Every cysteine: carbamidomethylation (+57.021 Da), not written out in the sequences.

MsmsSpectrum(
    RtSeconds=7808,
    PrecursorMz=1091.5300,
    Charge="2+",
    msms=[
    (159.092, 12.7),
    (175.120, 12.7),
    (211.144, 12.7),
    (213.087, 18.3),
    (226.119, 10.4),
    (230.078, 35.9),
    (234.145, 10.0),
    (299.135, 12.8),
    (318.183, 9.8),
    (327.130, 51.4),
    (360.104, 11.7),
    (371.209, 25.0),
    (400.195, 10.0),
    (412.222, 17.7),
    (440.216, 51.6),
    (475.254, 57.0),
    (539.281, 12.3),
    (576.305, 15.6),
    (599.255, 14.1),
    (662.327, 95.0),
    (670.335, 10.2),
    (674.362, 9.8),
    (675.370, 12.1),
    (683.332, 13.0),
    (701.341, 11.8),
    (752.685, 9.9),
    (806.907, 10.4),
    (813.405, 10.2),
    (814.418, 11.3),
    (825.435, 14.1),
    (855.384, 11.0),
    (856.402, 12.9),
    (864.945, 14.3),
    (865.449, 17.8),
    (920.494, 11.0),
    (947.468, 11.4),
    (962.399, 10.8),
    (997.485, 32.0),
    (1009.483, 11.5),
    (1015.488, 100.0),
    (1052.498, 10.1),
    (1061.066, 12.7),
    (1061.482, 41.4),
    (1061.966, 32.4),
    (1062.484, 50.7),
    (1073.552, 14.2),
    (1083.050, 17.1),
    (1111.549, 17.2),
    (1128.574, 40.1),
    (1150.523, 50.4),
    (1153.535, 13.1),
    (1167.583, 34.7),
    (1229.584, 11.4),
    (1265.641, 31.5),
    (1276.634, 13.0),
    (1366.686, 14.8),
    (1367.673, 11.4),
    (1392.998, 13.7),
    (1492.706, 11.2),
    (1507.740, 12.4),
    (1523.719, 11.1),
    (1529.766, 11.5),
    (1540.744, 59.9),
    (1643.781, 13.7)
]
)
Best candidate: DNPLVNYTHLPTTVMDHSK (prob. 0.90)
Modified residues: none
Formula: C95H148N26O31S
Calculated monoisotopic mass: 2181.0525 Da
Error: -3.2 ppm
From protein: Sulfotransferase 1B1 (SULT1B1, O43704)
Protein positions: 235-253
Taxon: Homo sapiens
What each peak is: 1015.488 y9, 440.216 b4, 327.130 b3, 1128.574 y10, 230.078 b2, 1167.583 b10, 997.485 y9-H2O, 1265.641 y11, 371.209 y3, 412.222 a4, 1111.549 y10-NH3, 1366.686 y12, 599.255 y5-H2O, 1643.781 y14, 683.332 b12^2, 299.135 a3, 539.281 b5, 1529.766 y13, 1009.483 b18-H2O^2, 813.405 y14-H2O^2, 234.145 y2

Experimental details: The analysed material came from Homo sapiens. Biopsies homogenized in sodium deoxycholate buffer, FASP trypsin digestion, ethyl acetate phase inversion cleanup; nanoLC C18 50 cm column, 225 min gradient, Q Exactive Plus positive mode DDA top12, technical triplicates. Experimental condition: material: colon mucosa biopsy (sigmoid); clinical group: healthy control; method: nanoLC C18, Q Exactive Plus, positive DDA, label-free. The peptides result from digestion with trypsin. Fragmentation technique: HCD.